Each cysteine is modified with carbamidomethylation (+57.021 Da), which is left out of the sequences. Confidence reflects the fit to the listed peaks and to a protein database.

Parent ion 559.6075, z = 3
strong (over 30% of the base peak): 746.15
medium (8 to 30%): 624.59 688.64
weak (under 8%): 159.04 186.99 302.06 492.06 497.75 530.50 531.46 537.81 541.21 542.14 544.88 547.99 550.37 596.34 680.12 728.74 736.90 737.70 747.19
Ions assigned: 624.59 y13^2+, 688.64 y14^2+, 746.15 y15^2+, 497.75 y15^3+, 186.99 b2
Ranking:
#1 SVDQGEDVAAGKQSSAK (90%)
Modified residues: none; Formula: C67H113N21O29; Precursor error: -0.4 ppm; Intensity explained: 78%; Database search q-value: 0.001; Source protein: PDZ domain-containing protein 8 (Pdzd8, B9EJ80); Location: 631-647; Organism: Mus musculus; Observed mass: 1675.801 Da

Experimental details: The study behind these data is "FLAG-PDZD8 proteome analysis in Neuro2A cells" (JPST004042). Sample species: Mus musculus. Recorded for this sample: strain: Neuro2A; material: cells; extract: anti-FLAG immunoprecipitate, SDS-PAGE separated. Proteins were digested with trypsin. Which instrument? LTQ Orbitrap. The fragment scans are low resolution (about ±0.5 m/z).